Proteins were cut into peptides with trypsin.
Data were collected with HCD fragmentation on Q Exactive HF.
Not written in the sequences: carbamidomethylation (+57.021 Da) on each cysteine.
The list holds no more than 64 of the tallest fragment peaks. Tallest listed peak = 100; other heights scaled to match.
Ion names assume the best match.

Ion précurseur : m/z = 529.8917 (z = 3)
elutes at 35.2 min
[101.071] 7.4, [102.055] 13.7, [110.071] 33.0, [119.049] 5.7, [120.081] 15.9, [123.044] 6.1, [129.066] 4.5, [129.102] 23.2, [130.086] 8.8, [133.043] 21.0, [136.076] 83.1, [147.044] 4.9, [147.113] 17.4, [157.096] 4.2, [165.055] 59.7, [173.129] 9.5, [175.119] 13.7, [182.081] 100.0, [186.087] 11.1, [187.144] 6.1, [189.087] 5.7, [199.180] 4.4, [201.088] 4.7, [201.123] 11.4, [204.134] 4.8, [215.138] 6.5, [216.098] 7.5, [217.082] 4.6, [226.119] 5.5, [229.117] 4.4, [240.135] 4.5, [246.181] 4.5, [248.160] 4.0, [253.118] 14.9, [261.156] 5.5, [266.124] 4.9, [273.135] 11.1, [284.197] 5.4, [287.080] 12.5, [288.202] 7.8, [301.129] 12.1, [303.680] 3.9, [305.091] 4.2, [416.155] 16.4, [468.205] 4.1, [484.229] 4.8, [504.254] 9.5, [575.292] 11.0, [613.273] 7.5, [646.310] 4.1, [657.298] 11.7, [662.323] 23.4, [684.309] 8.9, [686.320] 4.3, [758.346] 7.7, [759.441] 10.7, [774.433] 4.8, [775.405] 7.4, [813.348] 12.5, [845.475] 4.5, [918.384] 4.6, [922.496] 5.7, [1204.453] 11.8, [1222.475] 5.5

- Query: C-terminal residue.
  Tyrosine (Y)

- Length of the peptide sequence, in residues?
  Peptide length = 13 residues.

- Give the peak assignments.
  101.071 -> immonium Q | 110.071 -> immonium H | 133.043 -> immonium C(cam) | 136.076 -> immonium Y | 182.081 -> y1 | 253.118 -> y2 | 287.080 -> CGS-H2O internal | 305.091 -> CGS internal | 416.155 -> b3 | 657.298 -> b5 | 758.346 -> b6 | 918.384 -> b7 | 1204.453 -> b10-H2O

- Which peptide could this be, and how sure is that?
  DYHLQTCCGSLAY [almost certain]

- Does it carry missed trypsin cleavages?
  No missed cleavages.